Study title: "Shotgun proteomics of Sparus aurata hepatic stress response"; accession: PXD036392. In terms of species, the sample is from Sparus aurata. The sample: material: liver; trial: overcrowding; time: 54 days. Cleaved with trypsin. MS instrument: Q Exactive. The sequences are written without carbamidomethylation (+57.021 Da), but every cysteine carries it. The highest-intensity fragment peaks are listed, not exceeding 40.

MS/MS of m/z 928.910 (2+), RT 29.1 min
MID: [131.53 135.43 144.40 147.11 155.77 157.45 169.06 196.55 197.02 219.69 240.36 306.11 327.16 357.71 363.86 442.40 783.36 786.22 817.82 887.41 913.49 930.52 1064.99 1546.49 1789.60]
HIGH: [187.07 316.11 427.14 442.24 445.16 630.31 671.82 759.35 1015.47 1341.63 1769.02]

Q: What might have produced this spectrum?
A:
1) (+42.01)-SGEEAPTQQQEPEQEK, probability 99%

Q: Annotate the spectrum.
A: y(1) 147.11 | b(2)-18 169.06 | b(2) 187.07 | b(3) 316.11 | internal PTQ 327.16 | b(4)-18 427.14 | b(4) 445.16 | y(5) 630.31 | y(6) 759.35 | y(7) 887.41 | y(8) 1015.47 | y(11) 1341.63

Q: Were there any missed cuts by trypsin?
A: No missed cleavages.

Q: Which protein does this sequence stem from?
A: Vesicle amine transport 1 (VAT1, A0A671XSC5), residues 2 to 17.

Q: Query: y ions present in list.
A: y1, y5, y6, y7, y8 and y11.